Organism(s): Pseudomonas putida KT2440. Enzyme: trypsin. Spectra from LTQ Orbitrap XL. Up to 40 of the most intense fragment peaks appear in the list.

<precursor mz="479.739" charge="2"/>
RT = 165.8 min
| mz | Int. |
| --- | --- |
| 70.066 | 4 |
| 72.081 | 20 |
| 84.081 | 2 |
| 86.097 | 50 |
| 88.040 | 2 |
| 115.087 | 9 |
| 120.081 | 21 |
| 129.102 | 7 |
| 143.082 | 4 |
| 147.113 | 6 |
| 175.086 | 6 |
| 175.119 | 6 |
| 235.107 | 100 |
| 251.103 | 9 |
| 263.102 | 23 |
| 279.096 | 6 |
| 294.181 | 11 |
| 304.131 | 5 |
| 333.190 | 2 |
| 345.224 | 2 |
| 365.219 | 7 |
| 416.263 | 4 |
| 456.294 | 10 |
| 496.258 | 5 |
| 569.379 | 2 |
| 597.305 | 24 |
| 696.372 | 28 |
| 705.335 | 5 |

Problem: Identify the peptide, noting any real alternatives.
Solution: DFVTMAFK, 99%

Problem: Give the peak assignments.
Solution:
imm V 72.081
imm K-NH3 84.081
a1+ 88.040
imm F 120.081
y1-H2O+ 129.102
y1+ 147.113
a2+ 235.107
b2+ 263.102
y2+ 294.181
internal-TMA 304.131
y3+ 365.219
y4+ 496.258
y5+ 597.305
y6+ 696.372

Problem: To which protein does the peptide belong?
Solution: GDP-mannose 4,6-dehydratase (gmd, Q88LX8), residues 266 to 273.

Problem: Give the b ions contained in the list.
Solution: b2.

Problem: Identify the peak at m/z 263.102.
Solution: Ion b2+ is the peak at m/z 263.102: the first 2 residues (DF), charge 1+.